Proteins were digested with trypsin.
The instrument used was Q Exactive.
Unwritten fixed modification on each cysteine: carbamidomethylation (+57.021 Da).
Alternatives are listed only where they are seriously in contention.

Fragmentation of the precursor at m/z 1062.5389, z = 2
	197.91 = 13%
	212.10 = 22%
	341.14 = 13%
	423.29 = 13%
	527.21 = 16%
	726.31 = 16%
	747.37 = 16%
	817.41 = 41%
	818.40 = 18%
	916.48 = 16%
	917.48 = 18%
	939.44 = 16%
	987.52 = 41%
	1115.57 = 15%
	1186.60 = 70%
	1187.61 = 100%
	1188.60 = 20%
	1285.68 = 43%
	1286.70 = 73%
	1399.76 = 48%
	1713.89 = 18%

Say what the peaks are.
817.41,y7
916.48,y8
987.52,y9
1115.57,y10
1186.60,y11
1285.68,y12
212.10,b2
341.14,b3
527.21,b5
1187.61,y11 13C

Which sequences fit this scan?
  NPEADAQLVAQAVAEQLSNR: secure

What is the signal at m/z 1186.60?
The signal at m/z 1186.60 corresponds to y11, namely the last 11 residues (AQAVAEQLSNR), charge 1+.

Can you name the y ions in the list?
y7, y8, y9, y10, y11 and y12.

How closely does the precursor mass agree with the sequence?
Theoretical m/z 1062.5376; mass error +1.2 ppm.

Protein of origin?
Small ribosomal subunit protein uS3 (rpsC, A0A9R0NRB5), residues 107 to 126.